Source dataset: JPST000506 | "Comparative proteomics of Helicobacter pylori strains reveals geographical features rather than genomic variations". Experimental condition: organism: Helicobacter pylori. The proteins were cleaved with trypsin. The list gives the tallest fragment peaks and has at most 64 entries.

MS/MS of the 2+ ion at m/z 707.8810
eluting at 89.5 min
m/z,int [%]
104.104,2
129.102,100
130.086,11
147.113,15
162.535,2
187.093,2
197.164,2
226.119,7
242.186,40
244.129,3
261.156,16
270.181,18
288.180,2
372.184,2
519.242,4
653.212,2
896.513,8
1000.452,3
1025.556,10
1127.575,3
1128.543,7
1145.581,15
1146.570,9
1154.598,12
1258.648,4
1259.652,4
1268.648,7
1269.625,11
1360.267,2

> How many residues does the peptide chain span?
11 amino acid residues.

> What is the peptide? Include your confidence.
[+57.0215]-VLVERLEEENK (prob. 85%)

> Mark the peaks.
{"a1": 129.102, "y1-NH3": 130.086, "y1": 147.113, "a2": 242.186, "y2-NH3": 244.129, "y2": 261.156, "b2": 270.181, "y3-H2O": 372.184, "y4": 519.242, "b7": 896.513, "b8": 1025.556, "y9-H2O": 1127.575, "y9-NH3": 1128.543, "y9": 1145.581, "b9": 1154.598, "y10": 1258.648, "y10 iso1": 1259.652, "b10": 1268.648}

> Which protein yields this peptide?
Co-chaperonin GroES (groES, P0A0R3, Helicobacter pylori), residues 10 to 20.

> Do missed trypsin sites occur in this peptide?
1 missed, following R5.

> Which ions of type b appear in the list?
b2, b7, b8, b9 and b10.